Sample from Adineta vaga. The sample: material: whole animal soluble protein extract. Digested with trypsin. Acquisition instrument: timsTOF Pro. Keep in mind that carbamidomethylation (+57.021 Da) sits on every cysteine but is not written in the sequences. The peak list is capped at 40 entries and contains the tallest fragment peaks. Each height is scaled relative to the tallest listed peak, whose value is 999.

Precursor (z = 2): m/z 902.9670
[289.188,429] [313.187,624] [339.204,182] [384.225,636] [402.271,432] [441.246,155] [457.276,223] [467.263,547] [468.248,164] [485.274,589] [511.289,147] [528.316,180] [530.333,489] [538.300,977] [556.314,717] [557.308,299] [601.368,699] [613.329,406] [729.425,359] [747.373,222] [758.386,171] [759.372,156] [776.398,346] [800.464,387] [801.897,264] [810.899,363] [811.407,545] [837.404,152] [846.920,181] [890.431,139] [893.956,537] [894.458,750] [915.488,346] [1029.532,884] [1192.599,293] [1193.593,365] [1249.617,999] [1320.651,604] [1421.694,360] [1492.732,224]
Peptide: LAQATAGYNDAQAQLAAK
Estimated confidence: near certain
Error: +4.4 ppm; Share of listed intensity explained: 94%; Bond coverage: 14 of 17; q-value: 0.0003; Source protein: AAA+ ATPase domain-containing protein (EDS130_LOCUS8074, A0A813XL64); Protein positions: 3416-3433; Precursor neutral mass: 1803.919 Da; Stretches of unproven order: L1-A2, A16-K18
Fragment matches: 289.188 (y3), 313.187 (b3), 384.225 (b4), 402.271 (y4), 441.246 (int QAQL), 457.276 (a5), 467.263 (b5-H2O), 468.248 (b5-NH3), 485.274 (b5), 528.316 (a6), 530.333 (y5), 538.300 (b6-H2O), 556.314 (b6), 601.368 (y6), 613.329 (b7), 729.425 (y7), 758.386 (b8-H2O), 759.372 (b8-NH3), 776.398 (b8), 800.464 (y8), 801.897 (y16-H2O^2), 810.899 (y16^2), 811.407 (y16^2 isotope), 837.404 (y17-H2O^2), 890.431 (b9), 893.956 (parent-H2O^2), 894.458 (parent-NH3^2), 915.488 (y9), 1029.532 (y10), 1192.599 (y11), 1193.593 (y11 isotope), 1249.617 (y12), 1320.651 (y13), 1421.694 (y14), 1492.732 (y15)